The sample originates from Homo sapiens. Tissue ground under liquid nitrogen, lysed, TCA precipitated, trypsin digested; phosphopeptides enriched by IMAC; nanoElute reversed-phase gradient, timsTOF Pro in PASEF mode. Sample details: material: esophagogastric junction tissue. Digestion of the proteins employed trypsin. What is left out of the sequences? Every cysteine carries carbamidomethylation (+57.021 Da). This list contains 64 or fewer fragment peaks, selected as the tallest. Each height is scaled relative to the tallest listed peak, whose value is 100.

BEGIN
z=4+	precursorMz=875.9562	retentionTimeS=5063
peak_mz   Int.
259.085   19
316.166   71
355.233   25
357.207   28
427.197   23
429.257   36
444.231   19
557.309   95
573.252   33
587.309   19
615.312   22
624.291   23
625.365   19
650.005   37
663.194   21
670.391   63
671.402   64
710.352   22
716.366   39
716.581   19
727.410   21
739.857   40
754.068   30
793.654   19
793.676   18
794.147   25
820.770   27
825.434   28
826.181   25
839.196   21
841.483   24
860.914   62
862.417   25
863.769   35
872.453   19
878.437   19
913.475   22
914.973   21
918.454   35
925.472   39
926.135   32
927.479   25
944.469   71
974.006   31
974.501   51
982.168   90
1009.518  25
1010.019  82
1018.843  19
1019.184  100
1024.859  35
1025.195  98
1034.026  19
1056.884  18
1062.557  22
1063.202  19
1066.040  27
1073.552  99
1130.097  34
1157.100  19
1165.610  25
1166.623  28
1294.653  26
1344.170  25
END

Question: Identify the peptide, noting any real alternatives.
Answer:
1. MALIQLGSVEEAIQALIELHNHDLGENHHLR, firm, 99%

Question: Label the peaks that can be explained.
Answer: 1073.552 y18++, 1025.195 y27+++ M+1, 557.309 b5+, 982.168 y26+++, 316.166 b3+, 944.469 y25+++, 670.391 b6+, 860.914 y14++, 974.501 y16++ M+1, 739.857 y12++, 925.472 y24+++, 429.257 b4+, 1024.859 y27+++, 1130.097 y19++, 974.006 y16++, 825.434 y29++++, 1294.653 y22++, 1165.610 y20++, 1344.170 y23++, 355.233 int(LIQ), 1009.518 y17++, 862.417 y7+, 1062.557 y28+++, 727.410 b7+, 1157.100 y20-NH3++